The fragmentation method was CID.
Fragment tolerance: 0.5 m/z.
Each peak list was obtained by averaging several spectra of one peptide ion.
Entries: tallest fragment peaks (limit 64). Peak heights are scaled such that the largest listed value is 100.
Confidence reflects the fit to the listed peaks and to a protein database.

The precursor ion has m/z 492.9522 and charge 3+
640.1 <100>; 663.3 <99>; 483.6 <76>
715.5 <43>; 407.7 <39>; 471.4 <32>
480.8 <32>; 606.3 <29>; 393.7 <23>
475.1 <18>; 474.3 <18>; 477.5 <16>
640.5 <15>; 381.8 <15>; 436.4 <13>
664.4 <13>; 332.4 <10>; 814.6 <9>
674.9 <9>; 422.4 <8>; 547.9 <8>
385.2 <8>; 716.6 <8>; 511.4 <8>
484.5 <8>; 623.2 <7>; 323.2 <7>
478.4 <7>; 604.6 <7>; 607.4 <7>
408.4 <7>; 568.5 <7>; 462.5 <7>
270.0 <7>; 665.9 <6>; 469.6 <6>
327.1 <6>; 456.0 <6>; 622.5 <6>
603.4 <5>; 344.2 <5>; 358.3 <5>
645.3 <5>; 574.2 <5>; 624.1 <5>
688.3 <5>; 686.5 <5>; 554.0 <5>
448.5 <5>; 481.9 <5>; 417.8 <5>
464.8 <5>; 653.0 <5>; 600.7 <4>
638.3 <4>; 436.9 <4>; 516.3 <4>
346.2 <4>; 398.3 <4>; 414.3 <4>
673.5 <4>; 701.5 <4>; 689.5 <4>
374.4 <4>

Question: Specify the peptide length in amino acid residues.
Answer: 15 residues.

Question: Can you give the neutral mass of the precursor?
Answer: It comes to 1475.835 Da, via (m/z − 1.00728) × 3.

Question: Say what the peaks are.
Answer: y6+ (606.3) | y7+ +G (663.3) | y7++ (332.4) | y8++ +V (381.8) | y10++ +GF (483.6) | y14++ (674.9) | b4+ (398.3) | b5+ +I (511.4) | b6+ +G (568.5) | b7+ +F (715.5) | b7++ (358.3) | b8+ +V (814.6) | b8++ (407.7) | b9++ +G (436.4) | b10++ +G (464.8) | y6+ isotope (607.4) | y7+ isotope (664.4) | b7+ isotope (716.6)

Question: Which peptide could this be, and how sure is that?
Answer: KVVAIGFVGGSDLSK
Est. probability: 0.99

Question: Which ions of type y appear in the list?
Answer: y6, y7, y8, y10 and y14.

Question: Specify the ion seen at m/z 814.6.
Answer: Ion b8+ is the peak at m/z 814.6: the first 8 residues (KVVAIGFV), charge 1+.